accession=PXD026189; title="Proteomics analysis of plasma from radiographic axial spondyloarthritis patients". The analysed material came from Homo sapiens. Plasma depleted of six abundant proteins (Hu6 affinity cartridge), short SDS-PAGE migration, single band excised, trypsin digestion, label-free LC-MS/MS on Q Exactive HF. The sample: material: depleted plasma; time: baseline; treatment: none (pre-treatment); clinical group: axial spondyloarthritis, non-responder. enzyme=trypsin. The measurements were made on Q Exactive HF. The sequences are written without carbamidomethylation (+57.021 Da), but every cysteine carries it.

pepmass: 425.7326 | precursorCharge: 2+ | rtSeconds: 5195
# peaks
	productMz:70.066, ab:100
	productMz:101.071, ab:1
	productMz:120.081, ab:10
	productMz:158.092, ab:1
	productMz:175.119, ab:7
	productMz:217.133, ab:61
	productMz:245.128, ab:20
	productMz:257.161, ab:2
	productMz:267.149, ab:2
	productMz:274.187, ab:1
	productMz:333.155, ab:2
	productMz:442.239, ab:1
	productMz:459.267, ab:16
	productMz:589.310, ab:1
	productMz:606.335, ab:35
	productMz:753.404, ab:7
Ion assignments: 175.12 y1 +R, 274.19 y2 +V, 459.27 y4 +GQ, 606.34 y5 +F, 753.40 y6 +F, 245.13 b2 +PF, 158.09 y1-NH3, 257.16 y2-NH3, 442.24 y4-NH3, 589.31 y5-NH3, 217.13 a2, 333.16 FGQ internal, 70.07 P immonium, 101.07 Q immonium, 120.08 F immonium
Interpretation: PFFGQVR
How sure: 0.99
Calculated monoisotopic mass: 849.4497 Da
Error: +1.1 ppm
Share of listed intensity explained: 99%
Cleavages seen: 5 of 6
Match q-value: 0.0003
Protein's organism: Homo sapiens
Peptide ends: one end was not made by the enzyme
Residues the ladder does not order: G4-Q5